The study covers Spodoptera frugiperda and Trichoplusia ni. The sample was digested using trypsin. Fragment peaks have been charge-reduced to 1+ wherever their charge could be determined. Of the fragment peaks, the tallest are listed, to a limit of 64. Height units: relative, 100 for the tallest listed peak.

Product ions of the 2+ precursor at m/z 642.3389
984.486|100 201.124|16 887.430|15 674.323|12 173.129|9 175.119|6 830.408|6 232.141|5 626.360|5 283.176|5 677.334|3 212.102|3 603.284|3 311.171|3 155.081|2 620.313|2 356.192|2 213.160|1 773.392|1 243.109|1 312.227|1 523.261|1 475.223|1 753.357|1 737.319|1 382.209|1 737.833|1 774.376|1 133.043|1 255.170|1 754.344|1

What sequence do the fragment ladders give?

The precursor, m/z 642.3389 with charge state 2+, has neutral mass 1282.663 Da.

y ladder, read from the C-terminal end, beginning with water plus a proton (19.018):
y1 175.119: +156.101 = R
y2 232.141: +57.022 = G
y4 475.223: +243.082 = a gap that may be D + Q, or E + N, or G + W (this step gives no order)
y5 603.284: +128.061 = Q
y6 674.323: +71.039 = A
y7 773.392: +99.069 = V
y8 830.408: +57.016 = G
y9 887.430: +57.022 = G
y10 984.486: +97.056 = P
Delta (MH+ - last y): 299.18 = a gap, left open

What the steps support is <299.18>PGGVAQ<243.082>GR; they leave the rest open.

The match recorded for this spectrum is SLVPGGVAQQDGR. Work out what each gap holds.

299.18: SLV, 299.185 by calculation
243.082: QD, 243.086 by calculation
Total: 1282.663 Da calculated, 1282.663 Da from the precursor.

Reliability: 0.99
Annotated peaks: 175.12 [y1 +R]; 232.14 [y2 +G]; 475.22 [y4 +QD]; 603.28 [y5 +Q]; 674.32 [y6 +A]; 773.39 [y7 +V]; 830.41 [y8 +G]; 887.43 [y9 +G]; 984.49 [y10 +P]; 201.12 [b2 +SL]; 173.13 [a2]; 155.08 [int(PG)]; 212.10 [int(PGG)]; 213.16 [int(LV)]; 311.17 [int(VPGG)]; 356.19 [int(GVAQ)]; 382.21 [int(PGGVA)]